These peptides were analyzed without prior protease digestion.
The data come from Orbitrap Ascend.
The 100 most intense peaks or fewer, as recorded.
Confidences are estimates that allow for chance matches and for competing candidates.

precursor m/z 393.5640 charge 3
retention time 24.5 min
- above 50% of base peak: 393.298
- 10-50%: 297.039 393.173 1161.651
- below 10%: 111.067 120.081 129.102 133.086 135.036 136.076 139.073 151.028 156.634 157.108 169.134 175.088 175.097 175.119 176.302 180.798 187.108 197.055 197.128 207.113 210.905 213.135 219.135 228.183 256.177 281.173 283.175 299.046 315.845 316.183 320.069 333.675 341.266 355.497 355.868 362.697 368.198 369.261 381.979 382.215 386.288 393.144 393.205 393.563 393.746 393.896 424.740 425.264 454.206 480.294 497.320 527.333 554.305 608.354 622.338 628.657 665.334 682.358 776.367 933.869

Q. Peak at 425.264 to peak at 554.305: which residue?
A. The gap equals 129.041 and corresponds to glutamate (E), which has a residue mass of 129.043.

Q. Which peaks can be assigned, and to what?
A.
  393.563 p+++
  369.261 b_3
  665.334 y_5-NH3
  425.264 y_3
  497.320 b_4
  256.177 b_2
  554.305 y_4
  682.358 y_5
  120.081 b_2-NH3++
  228.183 a_2
  341.266 a_3
  608.354 b_5-NH3
  213.135 y_3++
  393.896 p+++ M+1
  480.294 b_4-NH3

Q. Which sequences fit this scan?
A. RVLQQEHRL
Assignment confidence: very strong
Alternatives: none in contention

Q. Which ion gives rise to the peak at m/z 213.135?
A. m/z 213.135, ion y_3++, the last 3 residues (HRL), charge 2+.

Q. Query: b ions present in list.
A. b2, b3 and b4.

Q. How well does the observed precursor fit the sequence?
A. Compared with the calculated m/z (393.5633), the error amounts to +1.8 ppm.

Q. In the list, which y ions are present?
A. y3, y4 and y5.